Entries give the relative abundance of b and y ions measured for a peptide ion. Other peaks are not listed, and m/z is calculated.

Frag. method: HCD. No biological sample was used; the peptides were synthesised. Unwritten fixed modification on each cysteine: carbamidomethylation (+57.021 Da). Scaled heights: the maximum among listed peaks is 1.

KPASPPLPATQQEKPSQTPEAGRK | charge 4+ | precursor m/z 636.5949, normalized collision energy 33
  147.113:0.07 <y1>
  226.155:0.10 <b2>
  241.142:0.16 <b5(2+)>
  289.668:0.20 <b6(2+)>
  297.192:0.03 <b3>
  329.188:0.55 <y6(2+)>
  346.211:0.03 <b7(2+)>
  360.235:0.04 <y3>
  379.711:0.06 <y7(2+)>
  384.224:0.20 <b4>
  394.737:0.13 <b8(2+)>
  430.255:0.06 <b9(2+)>
  431.272:0.17 <y4>
  480.779:0.08 <b10(2+)>
  481.277:0.42 <b5>
  535.783:0.17 <y10(2+)>
  560.315:0.17 <y5>
  562.292:0.03 <y15(3+)>
  599.831:0.08 <y11(2+)>
  618.322:0.52 <y17(3+)>
  657.368:0.90 <y6>
  664.352:0.07 <y12(2+)>
  691.414:1.00 <b7>
  720.718:0.11 <y20(3+)>
  728.381:0.20 <y13(2+)>
  758.416:0.14 <y7>
  792.410:0.16 <y14(2+)>
  842.934:0.29 <y15(2+)>
  859.504:0.13 <b9>
  878.453:0.20 <y16(2+)>
  893.478:0.10 <b17(2+)>
  926.979:0.62 <y17(2+)>
  944.002:0.04 <b18(2+)>
  960.551:0.07 <b10>
  983.521:0.04 <y18(2+)>
  1070.559:0.29 <y10>
  1198.654:0.04 <y11>

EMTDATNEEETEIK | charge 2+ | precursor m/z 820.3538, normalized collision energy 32
  147.113:0.44 <y1>
  260.197:0.33 <y2>
  261.090:0.31 <b2>
  389.239:0.28 <y3>
  490.287:0.39 <y4>
  748.372:0.57 <y6>
  877.415:0.57 <y7>
  991.458:0.92 <y8>
  1092.505:1.00 <y9>
  1163.543:0.39 <y10>
  1278.570:0.53 <y11>
  1379.617:0.44 <y12>

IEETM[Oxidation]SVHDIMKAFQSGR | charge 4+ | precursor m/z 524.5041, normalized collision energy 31
  175.119:0.14 <y1>
  232.140:0.03 <y2>
  243.134:0.60 <b2>
  319.172:0.22 <y3>
  372.177:0.03 <b3>
  397.219:0.29 <y7(2+)>
  430.552:0.06 <y11(3+)>
  447.231:0.36 <y4>
  462.740:0.13 <y8(2+)>
  492.586:0.06 <y13(3+)>
  519.282:0.15 <y9(2+)>
  541.597:0.05 <y14(3+)>
  575.280:0.48 <y15(3+)>
  576.795:0.20 <y10(2+)>
  594.299:0.72 <y5>
  618.294:0.16 <y16(3+)>
  645.325:0.66 <y11(2+)>
  661.308:0.14 <y17(3+)>
  665.337:1.00 <y6>
  694.859:0.11 <y12(2+)>
  738.375:0.51 <y13(2+)>
  793.432:0.31 <y7>
  811.893:0.23 <y14(2+)>
  862.416:0.22 <y15(2+)>
  924.472:0.18 <y8>
  1037.556:0.11 <y9>
  1152.583:0.09 <y10>